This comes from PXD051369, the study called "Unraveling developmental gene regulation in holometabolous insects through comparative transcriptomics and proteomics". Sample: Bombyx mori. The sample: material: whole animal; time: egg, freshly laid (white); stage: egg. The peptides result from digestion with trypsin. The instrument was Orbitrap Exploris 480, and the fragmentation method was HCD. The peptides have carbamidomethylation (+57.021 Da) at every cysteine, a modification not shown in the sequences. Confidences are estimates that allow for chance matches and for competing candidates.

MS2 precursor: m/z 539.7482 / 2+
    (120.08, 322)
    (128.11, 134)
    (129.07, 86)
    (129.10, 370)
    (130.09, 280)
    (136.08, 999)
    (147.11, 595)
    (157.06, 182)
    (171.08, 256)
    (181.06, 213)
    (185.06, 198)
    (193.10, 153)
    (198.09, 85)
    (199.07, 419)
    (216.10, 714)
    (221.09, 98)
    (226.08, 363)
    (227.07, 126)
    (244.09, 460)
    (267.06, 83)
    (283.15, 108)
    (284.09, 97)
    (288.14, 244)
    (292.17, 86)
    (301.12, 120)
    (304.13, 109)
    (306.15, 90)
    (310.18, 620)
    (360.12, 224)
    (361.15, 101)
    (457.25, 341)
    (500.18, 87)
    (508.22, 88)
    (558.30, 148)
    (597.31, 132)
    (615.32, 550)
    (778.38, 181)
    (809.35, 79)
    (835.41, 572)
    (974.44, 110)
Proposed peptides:
1. NEGYGTFYK (99%)
Mods: none
Protein match: Phosphate carrier protein, mitochondrial (733022, Q1HPL2)
Protein positions: 202-210
Protein's organism: Bombyx mori
Marked peaks: 120.08 -> imm. F | 129.10 -> y1-H2O | 130.09 -> y1-NH3 | 136.08 -> imm. Y | 147.11 -> y1 | 193.10 -> internal GY-CO | 216.10 -> a2 | 221.09 -> internal GY | 226.08 -> b2-H2O | 227.07 -> b2-NH3 | 244.09 -> b2 | 284.09 -> b3-NH3 | 288.14 -> internal GTF-H2O | 292.17 -> y2-H2O | 301.12 -> b3 | 306.15 -> internal GTF | 310.18 -> y2 | 457.25 -> y3 | 558.30 -> y4 | 597.31 -> y5-H2O | 615.32 -> y5 | 778.38 -> y6 | 835.41 -> y7